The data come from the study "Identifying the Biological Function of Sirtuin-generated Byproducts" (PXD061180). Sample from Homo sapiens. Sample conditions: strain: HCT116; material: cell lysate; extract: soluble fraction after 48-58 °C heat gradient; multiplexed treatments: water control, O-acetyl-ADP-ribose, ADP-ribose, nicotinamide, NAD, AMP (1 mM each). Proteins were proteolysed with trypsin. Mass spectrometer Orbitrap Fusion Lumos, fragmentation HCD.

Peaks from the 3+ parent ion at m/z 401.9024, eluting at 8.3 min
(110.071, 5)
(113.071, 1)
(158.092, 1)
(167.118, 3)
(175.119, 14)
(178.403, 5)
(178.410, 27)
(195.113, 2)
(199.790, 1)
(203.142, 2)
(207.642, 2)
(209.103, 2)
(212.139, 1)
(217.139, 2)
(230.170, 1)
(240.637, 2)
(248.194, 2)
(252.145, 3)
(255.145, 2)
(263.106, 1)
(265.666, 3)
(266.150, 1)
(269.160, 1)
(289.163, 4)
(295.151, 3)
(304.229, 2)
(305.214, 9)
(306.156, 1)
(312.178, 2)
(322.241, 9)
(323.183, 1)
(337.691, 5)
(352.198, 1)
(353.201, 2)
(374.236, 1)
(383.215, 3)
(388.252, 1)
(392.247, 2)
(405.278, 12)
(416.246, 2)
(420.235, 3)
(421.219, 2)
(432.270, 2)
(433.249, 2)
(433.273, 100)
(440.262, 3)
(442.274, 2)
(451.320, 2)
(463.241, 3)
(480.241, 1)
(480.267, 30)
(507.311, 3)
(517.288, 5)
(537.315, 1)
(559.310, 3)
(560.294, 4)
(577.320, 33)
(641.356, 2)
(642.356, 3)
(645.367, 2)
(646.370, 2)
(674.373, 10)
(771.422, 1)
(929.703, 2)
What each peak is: y1 175.119 | y2 312.178 | y3 383.215 | y4 480.267 | y4++ 240.637 | y5 577.320 | y5++ 289.163 | y6 674.373 | y6++ 337.691 | y7 771.422 | b1 433.273 | y1-NH3 158.092 | y2-NH3 295.151 | y4-NH3 463.241 | y5-NH3 560.294 | a1 405.278 | internal PP-CO 167.118 | internal PP 195.113 | internal AH 209.103 | internal PPA 266.150 | internal PAH 306.156 | Imm-H 110.071 | intact tag 305.214
Suggested sequence: (tmtpro)-QPPPPAHR
Probability correct: 99%
PTMs: a TMTpro tag on the N-terminus
Calculated mass: 1202.6845 Da
Error: +0.7 ppm
Matched intensity: 68%
Protein match: Interferon regulatory factor 2-binding protein 2 (IRF2BP2, Q7Z5L9)
Protein positions: 260-267
Protein's organism: Homo sapiens
Stretches of unproven order: none